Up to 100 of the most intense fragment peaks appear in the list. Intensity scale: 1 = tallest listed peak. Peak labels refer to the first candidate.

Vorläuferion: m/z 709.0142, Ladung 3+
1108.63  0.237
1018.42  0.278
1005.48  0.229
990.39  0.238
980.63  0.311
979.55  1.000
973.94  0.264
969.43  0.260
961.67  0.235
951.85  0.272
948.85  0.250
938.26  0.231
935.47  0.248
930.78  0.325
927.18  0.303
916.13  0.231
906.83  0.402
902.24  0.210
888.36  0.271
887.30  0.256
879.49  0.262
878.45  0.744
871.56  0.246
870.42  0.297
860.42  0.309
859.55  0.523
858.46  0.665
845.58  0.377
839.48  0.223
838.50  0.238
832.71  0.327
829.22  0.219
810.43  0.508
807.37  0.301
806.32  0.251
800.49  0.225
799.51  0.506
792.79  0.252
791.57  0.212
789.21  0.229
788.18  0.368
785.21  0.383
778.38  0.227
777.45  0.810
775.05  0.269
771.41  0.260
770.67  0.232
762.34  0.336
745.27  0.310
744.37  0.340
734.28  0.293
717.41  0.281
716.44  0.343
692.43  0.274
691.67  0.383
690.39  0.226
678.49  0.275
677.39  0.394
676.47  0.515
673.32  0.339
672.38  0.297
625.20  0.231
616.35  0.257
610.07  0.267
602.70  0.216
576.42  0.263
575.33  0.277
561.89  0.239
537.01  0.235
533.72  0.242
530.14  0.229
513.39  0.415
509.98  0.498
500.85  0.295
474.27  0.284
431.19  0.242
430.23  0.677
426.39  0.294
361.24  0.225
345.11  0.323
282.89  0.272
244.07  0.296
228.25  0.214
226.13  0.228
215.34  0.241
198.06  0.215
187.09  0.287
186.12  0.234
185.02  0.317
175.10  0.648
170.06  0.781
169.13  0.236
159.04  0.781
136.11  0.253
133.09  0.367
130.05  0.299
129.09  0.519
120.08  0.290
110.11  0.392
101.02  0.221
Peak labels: a(1)+ (129.09), Imm-W (159.04), y(1)+ (175.10), a(2)+ (228.25), y(2)+ (361.24), b(4)+ (426.39), y(3)+ (474.27), b(9)-H2O++ (500.85), b(9)++ (509.98), b(5)+ (513.39), y(4)+ (575.33), b(6)+ (673.32), y(5)+ (676.47), y(11)++ (691.67), b(7)+ (744.37), y(6)+ (777.45), y(6)+ isotope (778.38), b(8)+ (858.46), y(7)+ (878.45), y(7)+ isotope (879.49), y(15)++ (906.83), y(16)++ (935.47), y(8)+ (979.55), y(8)+ isotope (980.63), b(9)+ (1018.42)
Top candidate: RVGLSC(+57.02)ANC(+57.02)QTTTTTLWR, 0.99
Modifications: carbamidomethylation on C6 and carbamidomethylation on C9
Formula: C87H145N29O29S2
Calculated mass: 2124.0204 Da
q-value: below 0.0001
Organism: Mus musculus
Measured neutral mass: 2124.021 Da

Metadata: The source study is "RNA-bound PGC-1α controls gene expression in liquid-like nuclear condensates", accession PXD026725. The sample comes from Mus musculus. enzyme=trypsin. Fragments were measured at unit resolution, so match them within 0.5 m/z.